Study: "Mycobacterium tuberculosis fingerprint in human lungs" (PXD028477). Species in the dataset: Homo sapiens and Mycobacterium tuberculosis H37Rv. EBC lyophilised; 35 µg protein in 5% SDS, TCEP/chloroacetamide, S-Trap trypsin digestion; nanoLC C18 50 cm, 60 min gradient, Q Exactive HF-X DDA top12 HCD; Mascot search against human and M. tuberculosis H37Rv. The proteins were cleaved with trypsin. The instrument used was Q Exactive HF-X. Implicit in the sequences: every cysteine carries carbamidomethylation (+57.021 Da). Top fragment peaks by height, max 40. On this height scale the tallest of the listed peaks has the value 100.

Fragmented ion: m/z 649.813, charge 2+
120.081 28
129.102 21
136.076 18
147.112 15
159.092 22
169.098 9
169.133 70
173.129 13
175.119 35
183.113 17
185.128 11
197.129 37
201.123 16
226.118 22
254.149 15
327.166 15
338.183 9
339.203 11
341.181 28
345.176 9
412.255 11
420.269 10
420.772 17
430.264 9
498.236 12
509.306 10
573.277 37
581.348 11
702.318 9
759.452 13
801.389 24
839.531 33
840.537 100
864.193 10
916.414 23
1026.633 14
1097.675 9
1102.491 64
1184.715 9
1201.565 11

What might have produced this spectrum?
PVWDVEPWDR
Confidence in the match: very strong, 99%

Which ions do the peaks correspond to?
175.119	y1+
573.277	y4+
702.318	y5+
801.389	y6+
916.414	y7+
1102.491	y8+
1201.565	y9+
197.129	b2+
498.236	b4+
169.133	a2+
159.092	W immonium

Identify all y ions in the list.
y1, y4, y5, y6, y7, y8 and y9.

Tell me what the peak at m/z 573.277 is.
The peak at m/z 573.277 is y4+: the last 4 residues (PWDR), charge 1+.

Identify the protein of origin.
Heat shock protein Hsp (Heat-stress-induced ribosome-binding protein A) (hsp, O53673, Mycobacterium tuberculosis), residues 10 to 19.

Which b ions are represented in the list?
b2 and b4.